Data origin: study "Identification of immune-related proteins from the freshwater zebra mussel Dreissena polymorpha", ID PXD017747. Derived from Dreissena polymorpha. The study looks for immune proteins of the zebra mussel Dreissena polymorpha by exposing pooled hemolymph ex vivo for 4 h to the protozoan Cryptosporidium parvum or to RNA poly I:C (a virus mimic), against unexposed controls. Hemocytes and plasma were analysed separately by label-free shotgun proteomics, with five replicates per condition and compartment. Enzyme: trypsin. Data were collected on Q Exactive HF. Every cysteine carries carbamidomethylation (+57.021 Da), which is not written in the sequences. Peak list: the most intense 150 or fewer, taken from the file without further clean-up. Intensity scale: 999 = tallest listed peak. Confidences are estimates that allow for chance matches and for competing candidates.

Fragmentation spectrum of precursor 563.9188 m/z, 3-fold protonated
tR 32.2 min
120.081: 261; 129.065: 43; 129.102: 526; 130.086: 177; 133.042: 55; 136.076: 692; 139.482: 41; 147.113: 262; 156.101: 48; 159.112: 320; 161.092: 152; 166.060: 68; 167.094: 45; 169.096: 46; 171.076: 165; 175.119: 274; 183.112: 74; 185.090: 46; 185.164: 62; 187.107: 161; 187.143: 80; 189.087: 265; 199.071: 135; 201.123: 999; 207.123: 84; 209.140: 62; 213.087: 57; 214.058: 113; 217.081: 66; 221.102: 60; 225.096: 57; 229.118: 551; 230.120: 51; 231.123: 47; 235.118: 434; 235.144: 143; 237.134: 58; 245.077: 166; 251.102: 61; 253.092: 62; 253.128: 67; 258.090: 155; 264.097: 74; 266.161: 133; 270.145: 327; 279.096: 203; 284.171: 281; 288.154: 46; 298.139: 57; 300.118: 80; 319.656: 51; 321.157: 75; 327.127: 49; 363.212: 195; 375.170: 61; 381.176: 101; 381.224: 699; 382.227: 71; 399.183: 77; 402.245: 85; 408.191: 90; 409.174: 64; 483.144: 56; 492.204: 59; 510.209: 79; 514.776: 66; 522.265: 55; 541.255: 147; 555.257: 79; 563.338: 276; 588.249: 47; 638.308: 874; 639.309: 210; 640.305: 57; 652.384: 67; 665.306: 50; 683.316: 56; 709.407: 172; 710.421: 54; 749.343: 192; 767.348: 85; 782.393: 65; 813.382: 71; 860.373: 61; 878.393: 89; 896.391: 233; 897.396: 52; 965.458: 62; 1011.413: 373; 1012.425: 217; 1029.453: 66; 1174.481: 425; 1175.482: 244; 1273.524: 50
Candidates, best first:
* VETSVYDEEPCPHK	99%
Chemical formula: C72H108N18O27S | Calculated monoisotopic mass: 1688.7352 Da | Precursor error: -0.4 ppm | Backbone bonds with an ion: 10 of 13 | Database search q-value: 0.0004 | From protein: Uncharacterized protein (DPMN_083226, A0A9D4BI20) | Stretches of unproven order: V1-E2, T3-V5
Identified fragments: 129.102 y1-H2O, 130.086 y1-NH3, 133.042 immonium C(cam), 136.076 immonium Y, 147.113 y1, 159.112 SV-CO internal, 161.092 TS-CO internal, 169.096 SV-H2O internal, 171.076 TS-H2O internal, 187.107 SV internal, 189.087 TS internal, 201.123 a2, 207.123 PH-CO internal, 217.081 DE-CO internal, 229.118 b2, 230.120 b2 iso1, 235.118 PH internal, 245.077 DE internal, 251.102 YD-CO internal, 258.090 PC internal, 266.161 y2-H2O, 270.145 TSV-H2O internal, 279.096 YD internal, 284.171 y2, 288.154 TSV internal, 319.656 y5++, 363.212 y3-H2O, 375.170 y6-H2O++, 381.224 y3, 382.227 y3 iso1, 399.183 b4-H2O, 492.204 PCPH internal, 541.255 y4, 638.308 y5, 639.309 y5 iso1, 749.343 y6-H2O, 767.348 y6, 896.391 y7, 897.396 y7 iso1, 1011.413 y8, 1012.425 y8 iso1, 1174.481 y9, 1175.482 y9 iso1